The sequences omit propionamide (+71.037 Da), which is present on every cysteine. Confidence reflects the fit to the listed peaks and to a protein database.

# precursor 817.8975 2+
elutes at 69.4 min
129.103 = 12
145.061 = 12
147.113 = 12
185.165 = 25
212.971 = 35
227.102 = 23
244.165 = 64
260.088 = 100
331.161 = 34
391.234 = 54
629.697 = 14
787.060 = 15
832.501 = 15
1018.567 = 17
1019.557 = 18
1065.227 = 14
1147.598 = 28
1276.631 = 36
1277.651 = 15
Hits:
1) SGDVEEDASQLIFPK [0.99]
Modifications: none
Bonds covered: 9 of 14
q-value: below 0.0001
Taxon: Bos taurus
Neutral mass: 1633.780 Da
Order taken from the database: S1-G2, D7-A8, S9-I12
Labelled peaks:
y1-H2O	129.103
b2	145.061
y1	147.113
y2	244.165
b3	260.088
y3	391.234
y7	832.501
y9	1018.567
y10	1147.598
y11	1276.631

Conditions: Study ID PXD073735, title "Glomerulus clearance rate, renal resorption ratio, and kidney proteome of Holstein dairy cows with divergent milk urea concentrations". In terms of species, the sample is from Bos taurus. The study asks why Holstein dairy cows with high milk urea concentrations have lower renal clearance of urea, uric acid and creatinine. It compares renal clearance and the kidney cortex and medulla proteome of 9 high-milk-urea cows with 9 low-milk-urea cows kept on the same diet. The sample: strain: German Holstein; material: kidney cortex and medulla; medium: total mixed ration, 15% crude protein. Peptides were produced with trypsin as the protease. For these measurements the instrument was Q Exactive HF.